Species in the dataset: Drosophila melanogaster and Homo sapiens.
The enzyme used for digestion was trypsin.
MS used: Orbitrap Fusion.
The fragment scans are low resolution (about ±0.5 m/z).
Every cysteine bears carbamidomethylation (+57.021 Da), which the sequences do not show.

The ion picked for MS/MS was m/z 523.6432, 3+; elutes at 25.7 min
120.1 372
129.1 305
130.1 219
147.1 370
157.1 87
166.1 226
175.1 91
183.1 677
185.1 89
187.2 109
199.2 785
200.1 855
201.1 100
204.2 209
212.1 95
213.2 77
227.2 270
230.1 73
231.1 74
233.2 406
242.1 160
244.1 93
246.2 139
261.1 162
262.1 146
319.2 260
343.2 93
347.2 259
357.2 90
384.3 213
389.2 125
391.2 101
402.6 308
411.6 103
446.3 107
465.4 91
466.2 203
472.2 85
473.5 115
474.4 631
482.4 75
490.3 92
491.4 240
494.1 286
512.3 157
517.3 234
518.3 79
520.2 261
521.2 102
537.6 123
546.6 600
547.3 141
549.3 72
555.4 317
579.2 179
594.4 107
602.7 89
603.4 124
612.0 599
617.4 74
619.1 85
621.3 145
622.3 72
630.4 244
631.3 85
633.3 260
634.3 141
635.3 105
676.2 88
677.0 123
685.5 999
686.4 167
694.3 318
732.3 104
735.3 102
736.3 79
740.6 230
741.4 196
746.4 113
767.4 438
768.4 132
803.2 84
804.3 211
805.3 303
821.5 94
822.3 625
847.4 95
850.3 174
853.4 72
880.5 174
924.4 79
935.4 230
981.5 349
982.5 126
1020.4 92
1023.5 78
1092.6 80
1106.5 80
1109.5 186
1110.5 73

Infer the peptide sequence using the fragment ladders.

At charge 3+, a precursor m/z of 523.6432 gives a neutral mass of 1567.908 Da.

In the y series, reading runs from the C-terminus and begins at water plus a proton (19.018):
y1 147.1: +128.1 = K/Q
y2 246.2: +99.1 = V
y3 347.2: +101.0 = T
y4 446.3: +99.1 = V
y5 517.3: +71.0 = A
y6 630.4: +113.1 = L/I
y7 767.4: +137.0 = H
y8 880.5: +113.1 = L/I
y9 981.5: +101.0 = T
MH+ exceeds the last y ion by 587.4, corresponding to an unread stretch

These singly charged ions give only part of the sequence: <gap 587.4>TLHLAVTV(K/Q). L = Leu or Ile.

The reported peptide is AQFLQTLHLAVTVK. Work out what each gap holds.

- AQFLQ: calculated 587.307, observed 587.4
Calculated mass 1567.909 Da; observed 1567.908 Da.

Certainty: high, 99%
Fragment ions:
685.5: y12++
200.1: b2+
612.0: y11++ or b11++
767.4: y7+
120.1: imm F
147.1: y1+
981.5: y9+
555.4: y10++
129.1: y1-H2O+
319.2: a3+
347.2: y3+
630.4: y6+
491.4: y9++
517.3: y5+
384.3: y7++
880.5: y8+
246.2: y2+
768.4: y7+ iso1
982.5: y9+ iso1
446.3: y4+
631.3: y6+ iso1
518.3: y5+ iso1
482.4: y9-H2O++